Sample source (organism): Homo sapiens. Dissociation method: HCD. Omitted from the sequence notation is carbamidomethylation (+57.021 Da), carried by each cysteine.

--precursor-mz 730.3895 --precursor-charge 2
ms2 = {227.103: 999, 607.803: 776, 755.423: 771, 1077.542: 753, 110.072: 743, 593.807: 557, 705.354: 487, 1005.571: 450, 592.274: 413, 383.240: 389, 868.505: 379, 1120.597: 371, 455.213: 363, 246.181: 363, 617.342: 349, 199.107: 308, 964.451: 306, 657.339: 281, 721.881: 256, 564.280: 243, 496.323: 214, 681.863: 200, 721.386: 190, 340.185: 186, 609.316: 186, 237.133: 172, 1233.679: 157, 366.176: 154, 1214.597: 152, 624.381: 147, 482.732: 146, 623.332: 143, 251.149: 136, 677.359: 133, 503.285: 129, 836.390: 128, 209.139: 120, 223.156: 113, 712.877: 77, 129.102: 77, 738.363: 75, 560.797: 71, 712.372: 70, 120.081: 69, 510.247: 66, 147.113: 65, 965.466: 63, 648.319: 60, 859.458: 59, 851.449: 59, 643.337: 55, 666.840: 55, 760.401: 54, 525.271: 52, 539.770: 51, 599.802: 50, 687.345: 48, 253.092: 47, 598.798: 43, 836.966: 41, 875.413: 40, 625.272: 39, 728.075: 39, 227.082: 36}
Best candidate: PEIDHIMQLHVK
Certainty: 99%
Elemental formula: C65H106N18O18S | Calculated mass: 1458.7653 Da | Mass error: -0.6 ppm | Intensity explained: 86% | Protein match: Tyrosine--tRNA ligase, mitochondrial (YARS2, Q9Y2Z4) | Position in protein: 327-338 | Stretches of unproven order: none
Peak assignments: 147.113: y1; 246.181: y2; 383.240: y3; 496.323: y4; 624.381: y5; 755.423: y6; 868.505: y7; 1005.571: y8; 503.285: y8 2+; 1120.597: y9; 560.797: y9 2+; 1233.679: y10; 617.342: y10 2+; 681.863: y11 2+; 227.103: b2; 340.185: b3; 455.213: b4; 592.274: b5; 705.354: b6; 836.390: b7; 964.451: b8; 482.732: b8 2+; 1077.542: b9; 1214.597: b10; 607.803: b10 2+; 657.339: b11 2+; 129.102: y1-H2O; 687.345: b6-H2O; 598.798: b10-H2O 2+; 199.107: a2; 564.280: a5; 677.359: a6; 721.386: precursor-H2O 2+; 721.881: precursor-NH3 2+; 209.139: internal-HV-CO; 223.156: internal-HI-CO; 237.133: internal-HV; 251.149: internal-HI; 253.092: internal-DH; 366.176: internal-IDH; 510.247: internal-HIMQ; 110.072: imm H